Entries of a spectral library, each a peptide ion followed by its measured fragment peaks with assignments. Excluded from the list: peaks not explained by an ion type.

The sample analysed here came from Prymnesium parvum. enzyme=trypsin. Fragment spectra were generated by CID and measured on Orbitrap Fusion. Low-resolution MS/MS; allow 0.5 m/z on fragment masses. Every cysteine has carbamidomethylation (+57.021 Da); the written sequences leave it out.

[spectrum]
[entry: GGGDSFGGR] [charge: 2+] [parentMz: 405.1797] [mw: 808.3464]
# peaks
396.2 <100.00> [precursor-18(2+)]
175.1 <57.57> [y1]
289.2 <51.71> [y3]
523.3 <42.31> [y5]
287.1 <28.86> [b4]
436.3 <27.86> [y4]
374.2 <20.42> [b5]
493.2 <12.74> [a6]
524.3 <11.86> [y5 isotope]
521.2 <9.59> [b6]
158.1 <8.76> [y1-17]
638.3 <7.64> [y6]
356.1 <7.60> [b5-18]
232.1 <6.56> [y2]
695.3 <6.14> [y7]
503.2 <5.06> [b6-18]
172.1 <4.03> [b3]
Probability: 99%

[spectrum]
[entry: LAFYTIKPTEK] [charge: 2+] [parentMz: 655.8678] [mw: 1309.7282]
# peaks
647.3 <100.00> [precursor-18(2+)]
563.8 <47.27> [y9(2+)]
816.6 <40.82> [y7]
474.2 <25.02> [y4]
715.5 <21.55> [y6]
332.3 <19.14> [b3]
602.3 <16.25> [y5]
490.4 <13.98> [y8(2+)]
495.2 <11.30> [b4]
578.3 <10.74> [b5-18]
709.4 <10.28> [b6]
979.4 <9.74> [y8]
Probability: 99%

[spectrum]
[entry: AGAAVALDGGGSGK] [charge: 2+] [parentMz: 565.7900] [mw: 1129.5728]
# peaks
556.8 <100.00> [precursor-18(2+)]
761.4 <65.26> [y9]
530.4 <42.79> [y13(2+)]
690.3 <34.91> [y8]
370.2 <30.39> [b5]
577.3 <28.37> [y7]
554.3 <27.91> [b7]
441.3 <21.14> [b6]
342.2 <17.68> [a5]
860.4 <17.34> [y10]
669.4 <16.91> [b8]
501.8 <15.06> [y12(2+)]
462.2 <13.79> [y6]
271.1 <13.09> [b4]
537.4 <11.74> [b7-17]
755.4 <10.94> [a10]
348.2 <10.29> [y4]
466.4 <9.93> [y11(2+)]
204.0 <7.93> [y2]
783.5 <7.11> [b10]
Probability: 99%